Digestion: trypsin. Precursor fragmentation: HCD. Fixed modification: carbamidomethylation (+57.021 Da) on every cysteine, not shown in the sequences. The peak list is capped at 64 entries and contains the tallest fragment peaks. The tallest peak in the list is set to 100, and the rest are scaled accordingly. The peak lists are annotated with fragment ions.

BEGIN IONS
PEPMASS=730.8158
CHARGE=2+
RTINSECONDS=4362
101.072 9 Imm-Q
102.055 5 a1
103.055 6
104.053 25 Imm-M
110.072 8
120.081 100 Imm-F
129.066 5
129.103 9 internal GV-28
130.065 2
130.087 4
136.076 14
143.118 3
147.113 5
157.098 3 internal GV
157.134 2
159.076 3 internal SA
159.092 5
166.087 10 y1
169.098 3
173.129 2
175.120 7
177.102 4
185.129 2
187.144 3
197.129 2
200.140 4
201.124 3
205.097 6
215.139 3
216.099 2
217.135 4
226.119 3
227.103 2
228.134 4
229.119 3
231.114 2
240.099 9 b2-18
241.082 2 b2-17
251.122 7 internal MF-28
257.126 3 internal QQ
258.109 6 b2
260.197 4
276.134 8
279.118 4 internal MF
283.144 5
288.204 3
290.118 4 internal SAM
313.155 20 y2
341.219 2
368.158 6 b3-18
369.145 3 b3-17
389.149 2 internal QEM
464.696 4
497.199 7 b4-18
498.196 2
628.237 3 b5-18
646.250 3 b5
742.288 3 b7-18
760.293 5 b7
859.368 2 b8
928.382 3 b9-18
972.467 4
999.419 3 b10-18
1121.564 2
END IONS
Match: EQQEMGGVSAMFF (confidence 99%)
Intensity explained: 63%
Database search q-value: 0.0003
Observed mass: 1459.617 Da
Residues the ladder does not order: E1-Q2, Q3-M5, S9-M11